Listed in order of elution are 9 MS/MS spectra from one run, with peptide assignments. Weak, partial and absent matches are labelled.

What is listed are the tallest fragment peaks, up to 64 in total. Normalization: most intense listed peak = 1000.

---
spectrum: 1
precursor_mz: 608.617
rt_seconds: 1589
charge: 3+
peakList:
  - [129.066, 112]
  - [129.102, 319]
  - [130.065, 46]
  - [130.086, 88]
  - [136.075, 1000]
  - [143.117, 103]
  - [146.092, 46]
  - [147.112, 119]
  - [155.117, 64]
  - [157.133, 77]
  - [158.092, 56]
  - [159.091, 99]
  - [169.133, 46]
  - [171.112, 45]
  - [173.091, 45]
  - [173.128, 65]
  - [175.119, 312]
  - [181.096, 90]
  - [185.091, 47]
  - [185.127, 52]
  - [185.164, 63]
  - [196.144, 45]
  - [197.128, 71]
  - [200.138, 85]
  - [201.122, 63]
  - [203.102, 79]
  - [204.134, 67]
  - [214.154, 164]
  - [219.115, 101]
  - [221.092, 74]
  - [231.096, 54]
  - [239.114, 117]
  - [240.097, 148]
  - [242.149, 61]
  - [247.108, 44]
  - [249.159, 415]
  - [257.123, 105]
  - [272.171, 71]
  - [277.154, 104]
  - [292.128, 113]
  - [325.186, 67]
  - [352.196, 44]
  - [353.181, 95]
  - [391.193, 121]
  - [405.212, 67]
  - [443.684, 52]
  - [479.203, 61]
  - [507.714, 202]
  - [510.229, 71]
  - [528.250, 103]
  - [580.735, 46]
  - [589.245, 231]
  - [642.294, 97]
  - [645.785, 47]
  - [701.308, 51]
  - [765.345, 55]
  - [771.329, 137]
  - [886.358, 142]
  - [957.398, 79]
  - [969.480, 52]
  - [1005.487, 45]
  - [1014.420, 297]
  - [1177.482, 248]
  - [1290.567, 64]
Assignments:
* 129.066 = internal GA
* 136.075 = imm(Y)
* 158.092 = y1-NH3
* 175.119 = y1
* 214.154 = internal QI-CO
* 221.092 = internal YG
* 239.114 = internal HT
* 242.149 = internal QI
* 249.159 = a2
* 257.123 = internal QQ
* 277.154 = b2
* 292.128 = internal YQ
* 391.193 = y3
* 405.212 = b3
* 443.684 = y7++
* 479.203 = y8++
* 507.714 = y9++
* 528.250 = y4
* 580.735 = y10-NH3++
* 589.245 = y10++
* 642.294 = y5
* 645.785 = y11++
* 701.308 = y12-NH3++
* 771.329 = y6
* 886.358 = y7
* 957.398 = y8
* 1014.420 = y9
* 1177.482 = y10
* 1290.567 = y11
Interpretation: LYQQIYGADENHTDR as its M+1 isotope (confidence 99%)

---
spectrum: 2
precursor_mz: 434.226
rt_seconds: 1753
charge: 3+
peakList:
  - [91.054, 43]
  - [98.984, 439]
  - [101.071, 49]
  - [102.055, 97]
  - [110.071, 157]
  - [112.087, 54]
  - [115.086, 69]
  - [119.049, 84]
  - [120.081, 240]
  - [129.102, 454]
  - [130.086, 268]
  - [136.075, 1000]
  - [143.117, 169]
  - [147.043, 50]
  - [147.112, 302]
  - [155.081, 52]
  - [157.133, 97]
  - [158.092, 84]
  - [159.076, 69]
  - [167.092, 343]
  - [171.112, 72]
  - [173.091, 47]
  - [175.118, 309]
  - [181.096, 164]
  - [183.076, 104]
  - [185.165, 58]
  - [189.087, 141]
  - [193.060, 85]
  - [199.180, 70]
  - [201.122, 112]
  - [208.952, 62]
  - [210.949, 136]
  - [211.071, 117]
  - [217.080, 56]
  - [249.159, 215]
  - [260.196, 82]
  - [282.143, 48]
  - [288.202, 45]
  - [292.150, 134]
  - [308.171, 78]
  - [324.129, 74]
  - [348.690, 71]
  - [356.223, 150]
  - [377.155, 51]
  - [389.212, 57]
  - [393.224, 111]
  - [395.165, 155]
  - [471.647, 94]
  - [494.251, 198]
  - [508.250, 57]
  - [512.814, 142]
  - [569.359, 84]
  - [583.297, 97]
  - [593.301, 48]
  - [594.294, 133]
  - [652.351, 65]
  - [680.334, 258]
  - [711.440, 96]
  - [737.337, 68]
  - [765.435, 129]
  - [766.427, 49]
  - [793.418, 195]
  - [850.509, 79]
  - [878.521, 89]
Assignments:
* 102.055 = imm(E)
* 110.071 = imm(H)
* 112.087 = imm(R-NH3)
* 120.081 = imm(F)
* 157.133 = a2
* 158.092 = y1-NH3
* 175.118 = y1
* 377.155 = internal AEH[+57.0215]-H2O
* 393.224 = y3
* 395.165 = internal AEH[+57.0215]
* 494.251 = y8++
* 508.250 = b4
* 593.301 = y5
* 594.294 = y10++
* 680.334 = y6
* 793.418 = y7
Interpretation: IAEH[+57.0215]LSAEFAR (confidence 85%)

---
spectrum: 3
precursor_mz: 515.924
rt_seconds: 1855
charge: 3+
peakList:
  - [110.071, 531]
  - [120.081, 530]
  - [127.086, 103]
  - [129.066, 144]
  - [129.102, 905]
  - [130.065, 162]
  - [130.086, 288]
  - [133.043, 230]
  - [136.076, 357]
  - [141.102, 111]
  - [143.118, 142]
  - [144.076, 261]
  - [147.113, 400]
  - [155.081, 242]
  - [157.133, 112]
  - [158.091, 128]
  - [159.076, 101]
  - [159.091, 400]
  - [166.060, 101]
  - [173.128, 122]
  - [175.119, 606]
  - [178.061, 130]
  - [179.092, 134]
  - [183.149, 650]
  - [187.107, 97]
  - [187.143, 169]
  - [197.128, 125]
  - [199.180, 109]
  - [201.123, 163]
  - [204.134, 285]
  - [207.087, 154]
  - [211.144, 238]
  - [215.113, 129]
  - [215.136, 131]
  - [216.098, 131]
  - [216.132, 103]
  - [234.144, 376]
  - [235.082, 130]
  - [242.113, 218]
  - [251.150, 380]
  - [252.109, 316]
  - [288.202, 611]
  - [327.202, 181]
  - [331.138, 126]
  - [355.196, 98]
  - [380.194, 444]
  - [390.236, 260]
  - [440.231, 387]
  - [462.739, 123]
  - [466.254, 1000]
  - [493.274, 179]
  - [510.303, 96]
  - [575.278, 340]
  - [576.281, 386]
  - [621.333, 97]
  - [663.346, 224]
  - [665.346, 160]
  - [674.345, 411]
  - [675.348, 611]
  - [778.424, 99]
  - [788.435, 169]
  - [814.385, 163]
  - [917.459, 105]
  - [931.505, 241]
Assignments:
* 110.071 = imm(H)
* 129.102 = y1-H2O
* 130.086 = y1-NH3
* 133.043 = imm(C(cam))
* 147.113 = y1
* 159.091 = imm(W)
* 187.107 = y4-NH3++
* 216.132 = y2-H2O
* 234.144 = y2
* 251.150 = b2
* 331.138 = internal SWG
* 380.194 = b3
* 390.236 = y4
* 493.274 = b4
* 621.333 = b5
* 663.346 = y6
Interpretation: LHELQTC[+57.0215]SWGVSK as its M+1 isotope (confidence 99%)

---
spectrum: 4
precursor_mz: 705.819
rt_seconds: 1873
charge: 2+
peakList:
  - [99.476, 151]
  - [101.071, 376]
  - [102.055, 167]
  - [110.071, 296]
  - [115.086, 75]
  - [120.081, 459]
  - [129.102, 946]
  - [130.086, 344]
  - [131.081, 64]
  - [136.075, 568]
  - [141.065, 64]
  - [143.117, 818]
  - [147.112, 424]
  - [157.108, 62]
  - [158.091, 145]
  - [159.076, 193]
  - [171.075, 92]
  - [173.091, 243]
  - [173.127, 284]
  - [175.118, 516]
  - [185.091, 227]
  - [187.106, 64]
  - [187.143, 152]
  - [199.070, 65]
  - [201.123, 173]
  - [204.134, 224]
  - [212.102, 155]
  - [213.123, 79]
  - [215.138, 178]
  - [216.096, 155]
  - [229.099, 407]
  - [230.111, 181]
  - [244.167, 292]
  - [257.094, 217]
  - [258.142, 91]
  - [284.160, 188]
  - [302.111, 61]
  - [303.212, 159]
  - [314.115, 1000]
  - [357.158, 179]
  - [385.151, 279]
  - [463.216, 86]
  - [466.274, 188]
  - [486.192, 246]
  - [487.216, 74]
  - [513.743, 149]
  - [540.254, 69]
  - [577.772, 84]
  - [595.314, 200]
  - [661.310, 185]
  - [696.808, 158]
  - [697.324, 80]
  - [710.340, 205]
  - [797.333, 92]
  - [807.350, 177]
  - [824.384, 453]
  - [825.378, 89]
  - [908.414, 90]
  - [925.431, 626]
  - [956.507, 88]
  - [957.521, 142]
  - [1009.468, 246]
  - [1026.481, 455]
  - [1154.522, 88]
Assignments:
* 102.055 = imm(E)
* 129.102 = y1-H2O
* 130.086 = y1-NH3
* 136.075 = imm(Y)
* 147.112 = y1
* 173.091 = internal AT
* 212.102 = internal GAT-H2O
* 216.096 = internal TN
* 229.099 = a2
* 230.111 = internal GAT
* 257.094 = b2
* 303.212 = y2
* 314.115 = b3
* 357.158 = a4
* 385.151 = b4
* 463.216 = y7++
* 466.274 = y3
* 486.192 = b5
* 513.743 = y8++
* 540.254 = y9-H2O++
* 577.772 = y10++
* 595.314 = y4
* 696.808 = p-H2O++
* 710.340 = y5
* 807.350 = y6-NH3
* 824.384 = y6
* 908.414 = y7-NH3
* 925.431 = y7
* 1026.481 = y8
Interpretation: C[+39.9949]IGATTNDEYRK (confidence 75%)

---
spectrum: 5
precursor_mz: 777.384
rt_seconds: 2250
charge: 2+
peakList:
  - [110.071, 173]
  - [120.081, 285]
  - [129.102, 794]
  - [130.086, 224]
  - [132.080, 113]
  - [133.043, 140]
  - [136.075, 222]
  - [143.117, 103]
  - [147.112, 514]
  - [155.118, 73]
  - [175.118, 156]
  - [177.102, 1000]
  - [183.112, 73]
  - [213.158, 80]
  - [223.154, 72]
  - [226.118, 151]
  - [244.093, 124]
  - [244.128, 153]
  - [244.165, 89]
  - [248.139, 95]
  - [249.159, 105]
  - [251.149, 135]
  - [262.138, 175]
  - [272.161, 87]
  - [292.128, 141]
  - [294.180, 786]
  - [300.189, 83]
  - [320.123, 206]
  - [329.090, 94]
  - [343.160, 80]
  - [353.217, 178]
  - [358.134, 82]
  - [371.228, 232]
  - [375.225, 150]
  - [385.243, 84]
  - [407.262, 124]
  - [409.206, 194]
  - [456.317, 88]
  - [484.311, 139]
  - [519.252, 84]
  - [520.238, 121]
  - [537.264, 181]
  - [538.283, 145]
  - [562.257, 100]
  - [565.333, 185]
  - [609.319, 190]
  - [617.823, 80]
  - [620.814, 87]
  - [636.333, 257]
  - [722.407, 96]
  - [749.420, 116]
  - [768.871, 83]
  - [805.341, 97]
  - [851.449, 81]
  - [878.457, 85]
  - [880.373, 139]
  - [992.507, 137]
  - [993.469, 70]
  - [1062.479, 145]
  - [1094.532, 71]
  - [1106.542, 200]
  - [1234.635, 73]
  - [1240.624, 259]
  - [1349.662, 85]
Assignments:
* 120.081 = imm(F)
* 129.102 = y1-H2O
* 130.086 = y1-NH3
* 147.112 = y1
* 177.102 = a1
* 213.158 = internal IV
* 244.093 = internal NE
* 244.128 = internal DK
* 292.128 = a2
* 294.180 = y2
* 320.123 = b2
* 343.160 = internal VQD
* 358.134 = internal NNE
* 409.206 = y3
* 519.252 = y4-H2O
* 520.238 = y4-NH3
* 537.264 = y4
* 562.257 = b4
* 617.823 = y10++
* 636.333 = y5
* 749.420 = y6
* 768.871 = p-NH3++
* 805.341 = b6
* 878.457 = y7
* 992.507 = y8
* 1106.542 = y9
* 1234.635 = y10
* 1349.662 = y11
Interpretation: [+57.0215]-FDKNNEIVQDFK (confidence 85%)

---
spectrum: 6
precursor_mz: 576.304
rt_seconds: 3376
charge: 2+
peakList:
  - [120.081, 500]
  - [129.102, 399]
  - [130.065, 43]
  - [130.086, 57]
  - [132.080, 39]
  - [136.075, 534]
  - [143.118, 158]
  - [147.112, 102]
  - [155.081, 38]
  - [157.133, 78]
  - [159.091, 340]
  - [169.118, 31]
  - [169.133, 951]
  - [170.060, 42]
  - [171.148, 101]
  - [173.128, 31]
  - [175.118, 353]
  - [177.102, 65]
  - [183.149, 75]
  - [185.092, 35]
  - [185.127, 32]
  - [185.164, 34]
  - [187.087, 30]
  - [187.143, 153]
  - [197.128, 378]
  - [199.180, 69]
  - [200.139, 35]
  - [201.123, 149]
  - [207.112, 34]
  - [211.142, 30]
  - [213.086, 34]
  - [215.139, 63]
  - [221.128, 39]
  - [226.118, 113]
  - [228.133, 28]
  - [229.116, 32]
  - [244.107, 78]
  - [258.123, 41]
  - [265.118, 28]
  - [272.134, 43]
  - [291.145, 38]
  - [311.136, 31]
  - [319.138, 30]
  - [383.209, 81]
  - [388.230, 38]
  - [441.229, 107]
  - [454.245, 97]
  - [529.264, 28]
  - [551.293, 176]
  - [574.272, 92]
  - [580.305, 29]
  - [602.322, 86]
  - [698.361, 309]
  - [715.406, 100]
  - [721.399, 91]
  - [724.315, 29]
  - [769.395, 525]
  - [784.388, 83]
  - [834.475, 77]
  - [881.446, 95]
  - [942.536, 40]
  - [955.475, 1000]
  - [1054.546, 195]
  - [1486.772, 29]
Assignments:
* 120.081 = imm(F)
* 136.075 = imm(Y)
* 159.091 = imm(W)
* 169.133 = a2
* 175.118 = y1
* 197.128 = b2
* 258.123 = internal WA
* 272.134 = y2-NH3
* 311.136 = internal FY
* 383.209 = b3
* 388.230 = y3
* 454.245 = b4
* 551.293 = y4
* 698.361 = y5
* 769.395 = y6
* 955.475 = y7
* 1054.546 = y8
Interpretation: PVWAFYVNR (confidence 99%)

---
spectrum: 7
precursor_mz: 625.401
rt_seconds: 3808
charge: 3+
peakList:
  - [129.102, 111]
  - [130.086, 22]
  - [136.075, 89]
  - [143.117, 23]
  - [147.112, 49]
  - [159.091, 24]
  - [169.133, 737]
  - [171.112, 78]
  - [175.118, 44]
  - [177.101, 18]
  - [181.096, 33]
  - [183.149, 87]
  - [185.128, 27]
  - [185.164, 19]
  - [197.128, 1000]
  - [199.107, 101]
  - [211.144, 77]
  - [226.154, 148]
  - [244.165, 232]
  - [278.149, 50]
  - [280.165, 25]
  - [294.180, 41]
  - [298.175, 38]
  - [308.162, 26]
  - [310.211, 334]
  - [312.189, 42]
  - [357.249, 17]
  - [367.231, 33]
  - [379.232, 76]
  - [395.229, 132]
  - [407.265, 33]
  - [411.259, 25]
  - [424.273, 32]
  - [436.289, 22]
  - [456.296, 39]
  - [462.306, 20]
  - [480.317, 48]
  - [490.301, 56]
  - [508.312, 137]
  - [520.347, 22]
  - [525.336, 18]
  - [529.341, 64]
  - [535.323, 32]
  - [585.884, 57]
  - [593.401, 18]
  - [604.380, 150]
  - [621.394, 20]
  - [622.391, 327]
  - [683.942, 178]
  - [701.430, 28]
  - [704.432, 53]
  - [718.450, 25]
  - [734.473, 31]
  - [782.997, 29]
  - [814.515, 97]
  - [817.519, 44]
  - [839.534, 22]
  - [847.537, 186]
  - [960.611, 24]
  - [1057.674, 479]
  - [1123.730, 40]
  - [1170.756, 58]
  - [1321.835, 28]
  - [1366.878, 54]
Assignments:
* 129.102 = y1-H2O
* 130.086 = y1-NH3
* 147.112 = y1
* 169.133 = a2
* 171.112 = internal PT-CO
* 181.096 = internal PT-H2O
* 183.149 = internal LP-CO
* 185.128 = internal AL
* 197.128 = b2
* 199.107 = internal PT
* 211.144 = internal LP
* 226.154 = y2-H2O
* 244.165 = y2
* 280.165 = internal TPV-H2O
* 294.180 = internal LPT-H2O
* 298.175 = internal TPV
* 310.211 = b3
* 312.189 = internal LPT
* 357.249 = y3
* 367.231 = y7-NH3++
* 379.232 = internal PPAL
* 395.229 = internal PTPV
* 407.265 = b4
* 411.259 = y4-NH3
* 424.273 = y8++
* 436.289 = internal PLPK
* 480.317 = a5
* 490.301 = b5-H2O
* 508.312 = b5
* 520.347 = internal PVLPL
* 525.336 = y5
* 529.341 = y10++
* 585.884 = y11++
* 604.380 = internal PKPPAL
* 622.391 = y6
* 683.942 = y13++
* 704.432 = b7
* 734.473 = y14++
* 782.997 = y15++
* 817.519 = b8
* 839.534 = y16++
* 847.537 = y8
* 1057.674 = y10
* 1170.756 = y11
* 1366.878 = y13
Interpretation: PVLPTPVLPLPKPPALPK (confidence 99%)

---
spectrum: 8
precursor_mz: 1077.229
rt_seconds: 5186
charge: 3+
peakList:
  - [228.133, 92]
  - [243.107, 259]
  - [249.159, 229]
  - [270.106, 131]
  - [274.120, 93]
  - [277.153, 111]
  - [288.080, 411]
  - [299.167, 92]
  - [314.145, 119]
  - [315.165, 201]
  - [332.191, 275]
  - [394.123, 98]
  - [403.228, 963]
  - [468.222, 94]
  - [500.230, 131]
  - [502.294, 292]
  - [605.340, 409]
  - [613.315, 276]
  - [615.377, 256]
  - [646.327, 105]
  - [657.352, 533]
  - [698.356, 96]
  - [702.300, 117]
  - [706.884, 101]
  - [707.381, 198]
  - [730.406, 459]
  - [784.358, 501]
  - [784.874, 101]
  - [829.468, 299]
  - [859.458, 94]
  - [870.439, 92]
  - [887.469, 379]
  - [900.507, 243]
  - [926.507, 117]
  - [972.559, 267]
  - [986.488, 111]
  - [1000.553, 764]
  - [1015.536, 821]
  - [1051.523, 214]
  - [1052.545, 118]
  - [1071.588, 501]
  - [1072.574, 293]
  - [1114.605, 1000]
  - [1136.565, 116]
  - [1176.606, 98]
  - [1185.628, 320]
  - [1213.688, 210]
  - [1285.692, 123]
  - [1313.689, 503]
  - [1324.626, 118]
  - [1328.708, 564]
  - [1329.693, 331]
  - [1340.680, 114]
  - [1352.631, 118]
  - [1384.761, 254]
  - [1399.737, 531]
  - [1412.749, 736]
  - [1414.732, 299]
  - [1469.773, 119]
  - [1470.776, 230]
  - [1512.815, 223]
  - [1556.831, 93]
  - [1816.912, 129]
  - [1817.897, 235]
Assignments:
* 228.133 = internal QV
* 243.107 = internal NQ
* 249.159 = a2
* 274.120 = internal C[+57.0215]L
* 277.153 = b2
* 299.167 = internal NAI
* 314.145 = internal ANQ
* 315.165 = y3-NH3
* 332.191 = y3
* 403.228 = y4
* 502.294 = y5
* 605.340 = b5
* 615.377 = y6
* 657.352 = b12++
* 698.356 = b13-NH3++
* 706.884 = b13++
* 707.381 = b13++ isotope
* 730.406 = y7
* 829.468 = y8
* 870.439 = b8-NH3
* 887.469 = b8
* 900.507 = y9
* 972.559 = a9
* 1000.553 = b9
* 1015.536 = y10
* 1071.588 = b10
* 1114.605 = y11
* 1185.628 = b11
* 1213.688 = y12
* 1285.692 = a12
* 1313.689 = b12
* 1328.708 = y13
* 1384.761 = a13
* 1399.737 = y14
* 1412.749 = b13
* 1469.773 = b14
* 1470.776 = b14 isotope
* 1512.815 = y15
* 1556.831 = b15
* 1816.912 = y18
Interpretation: LYTARPNAIANQVGSC[+57.0215]LADVVDAVDLVAQGK as its M+1 isotope (confidence 99%)

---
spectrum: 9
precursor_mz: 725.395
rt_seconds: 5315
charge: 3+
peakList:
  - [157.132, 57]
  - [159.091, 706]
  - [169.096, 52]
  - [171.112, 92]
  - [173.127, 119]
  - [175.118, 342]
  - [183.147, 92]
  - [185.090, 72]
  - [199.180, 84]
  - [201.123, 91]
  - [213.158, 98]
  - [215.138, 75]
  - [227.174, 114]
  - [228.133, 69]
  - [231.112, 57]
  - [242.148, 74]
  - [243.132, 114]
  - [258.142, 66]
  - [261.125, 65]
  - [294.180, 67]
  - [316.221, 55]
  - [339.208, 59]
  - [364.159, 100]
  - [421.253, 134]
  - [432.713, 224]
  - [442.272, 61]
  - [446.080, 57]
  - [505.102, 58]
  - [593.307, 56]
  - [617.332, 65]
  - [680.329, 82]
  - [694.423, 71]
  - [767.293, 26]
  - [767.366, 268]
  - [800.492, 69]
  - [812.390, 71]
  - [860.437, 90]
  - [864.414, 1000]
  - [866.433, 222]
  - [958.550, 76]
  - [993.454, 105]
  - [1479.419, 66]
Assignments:
* 159.091 = imm(W)
* 171.112 = internal AV
* 175.118 = y1
* 185.090 = internal PS
* 199.180 = a2
* 213.158 = internal VL
* 215.138 = internal LE-CO
* 227.174 = b2
* 228.133 = internal LN
* 243.132 = internal LE
* 258.142 = internal SAV
* 421.253 = y3
* 432.713 = y8++
* 593.307 = y5
* 680.329 = y6
* 767.366 = y7
* 860.437 = y16++
* 864.414 = y8
* 993.454 = y9
Interpretation: LLLNSAVLGWLEPSSGDVFR as its M+1 isotope (confidence 90%)

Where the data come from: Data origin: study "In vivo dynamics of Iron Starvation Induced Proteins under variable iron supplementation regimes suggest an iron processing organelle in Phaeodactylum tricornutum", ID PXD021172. Species of origin: Phaeodactylum tricornutum. Proteolytic enzyme: trypsin. Mass spectrometer: Q Exactive Plus.